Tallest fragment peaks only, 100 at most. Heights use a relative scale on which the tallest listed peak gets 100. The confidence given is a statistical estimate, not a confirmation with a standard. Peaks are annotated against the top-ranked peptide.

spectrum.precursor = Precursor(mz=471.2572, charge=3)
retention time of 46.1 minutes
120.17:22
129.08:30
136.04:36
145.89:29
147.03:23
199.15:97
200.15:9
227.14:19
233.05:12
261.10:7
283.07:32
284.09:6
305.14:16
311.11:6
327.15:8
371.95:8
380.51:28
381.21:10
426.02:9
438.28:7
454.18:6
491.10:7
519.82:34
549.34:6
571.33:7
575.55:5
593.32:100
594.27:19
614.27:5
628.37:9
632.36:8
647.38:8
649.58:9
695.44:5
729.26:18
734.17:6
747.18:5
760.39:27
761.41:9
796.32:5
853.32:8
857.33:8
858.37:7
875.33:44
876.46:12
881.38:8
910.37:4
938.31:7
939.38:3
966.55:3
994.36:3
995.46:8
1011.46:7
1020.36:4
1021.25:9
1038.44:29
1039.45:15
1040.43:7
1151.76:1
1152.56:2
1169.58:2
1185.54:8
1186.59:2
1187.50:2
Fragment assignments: y1 147.03, y3 305.14, y5 491.10, y6 647.38, y7 760.39, y7²⁺ 380.51, y8 875.33, y8²⁺ 438.28, y9 1038.44, y9²⁺ 519.82, y10 1185.54, y10²⁺ 593.32, y11²⁺ 649.58, b2 227.14, y1-H2O 129.08, a2 199.15, imm(F) 120.17, imm(Y) 136.04, y7 isotope 761.41, y8 isotope 876.46, y9 isotope 1039.45, y10 isotope 1186.59
First choice: LIFYDLRGEGTK
Est. probability: 99%
PTMs: none; Chemical formula: C65H102N16O19; Calculated mass: 1410.7507 Da; Precursor mass error: -0.7 ppm; Matched intensity: 64%; Cleavages seen: 9 of 11; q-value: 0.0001

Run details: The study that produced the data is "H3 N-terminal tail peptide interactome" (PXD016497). Sample: Xenopus laevis. Sample details: material: egg extract; extract: biotinylated H3.3 N-terminal tail peptide pull-down, streptavidin beads. Proteins were subjected to digestion with trypsin. The measurements used Orbitrap Fusion as the mass spectrometer and HCD for fragmentation. MS2 resolution: low (0.5 m/z tolerance).